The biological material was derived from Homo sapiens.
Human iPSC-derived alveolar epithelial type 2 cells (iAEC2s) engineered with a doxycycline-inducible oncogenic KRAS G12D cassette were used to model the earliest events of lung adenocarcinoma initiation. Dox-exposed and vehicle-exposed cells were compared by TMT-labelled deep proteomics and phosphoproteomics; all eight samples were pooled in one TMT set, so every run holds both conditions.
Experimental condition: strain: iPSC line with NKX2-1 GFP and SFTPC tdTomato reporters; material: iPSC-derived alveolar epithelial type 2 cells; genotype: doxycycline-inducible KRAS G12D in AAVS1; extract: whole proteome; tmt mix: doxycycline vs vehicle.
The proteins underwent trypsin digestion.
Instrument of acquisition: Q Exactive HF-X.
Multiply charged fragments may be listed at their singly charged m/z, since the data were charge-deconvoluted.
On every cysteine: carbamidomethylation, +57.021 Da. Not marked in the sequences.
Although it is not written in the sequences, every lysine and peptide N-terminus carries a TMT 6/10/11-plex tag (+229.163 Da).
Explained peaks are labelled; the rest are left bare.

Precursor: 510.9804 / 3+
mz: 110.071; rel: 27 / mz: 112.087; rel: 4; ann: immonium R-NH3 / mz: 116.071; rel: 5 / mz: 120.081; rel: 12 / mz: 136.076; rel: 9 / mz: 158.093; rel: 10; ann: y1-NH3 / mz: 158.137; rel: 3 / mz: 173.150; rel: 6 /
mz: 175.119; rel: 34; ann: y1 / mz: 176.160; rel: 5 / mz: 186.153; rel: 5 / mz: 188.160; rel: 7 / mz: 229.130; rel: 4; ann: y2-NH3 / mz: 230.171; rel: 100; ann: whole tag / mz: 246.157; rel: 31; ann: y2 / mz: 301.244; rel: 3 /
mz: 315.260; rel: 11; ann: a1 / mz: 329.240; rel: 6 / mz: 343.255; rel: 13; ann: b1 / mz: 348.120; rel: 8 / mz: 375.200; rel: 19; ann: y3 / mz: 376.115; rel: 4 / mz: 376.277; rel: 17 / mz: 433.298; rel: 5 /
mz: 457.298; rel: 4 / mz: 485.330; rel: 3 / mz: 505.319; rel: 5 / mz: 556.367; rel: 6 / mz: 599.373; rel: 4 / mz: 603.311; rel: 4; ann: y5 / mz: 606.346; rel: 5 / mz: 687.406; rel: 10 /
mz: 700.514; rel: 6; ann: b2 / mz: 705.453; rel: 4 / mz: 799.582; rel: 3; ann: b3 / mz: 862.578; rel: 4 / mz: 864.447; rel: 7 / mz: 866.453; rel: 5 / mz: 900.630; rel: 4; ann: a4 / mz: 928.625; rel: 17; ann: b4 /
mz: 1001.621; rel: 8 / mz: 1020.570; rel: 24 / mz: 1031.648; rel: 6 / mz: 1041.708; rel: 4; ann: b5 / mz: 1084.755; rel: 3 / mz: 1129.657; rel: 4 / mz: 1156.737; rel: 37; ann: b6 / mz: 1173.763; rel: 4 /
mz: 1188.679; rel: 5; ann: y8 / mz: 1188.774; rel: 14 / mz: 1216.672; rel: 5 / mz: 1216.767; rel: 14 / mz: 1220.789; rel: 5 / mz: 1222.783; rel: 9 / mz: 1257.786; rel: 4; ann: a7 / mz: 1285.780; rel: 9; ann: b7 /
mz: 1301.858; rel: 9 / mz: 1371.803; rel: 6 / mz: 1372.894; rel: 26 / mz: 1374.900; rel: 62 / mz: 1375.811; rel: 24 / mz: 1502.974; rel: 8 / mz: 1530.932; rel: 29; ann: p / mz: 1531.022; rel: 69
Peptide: LKVELDEAR
Posterior probability: 0.99
Monoisotopic mass: 1529.9183 Da
Precursor error: +0.7 ppm
From protein: Protein Spindly (SPDL1, Q96EA4)
Residues the ladder does not order: none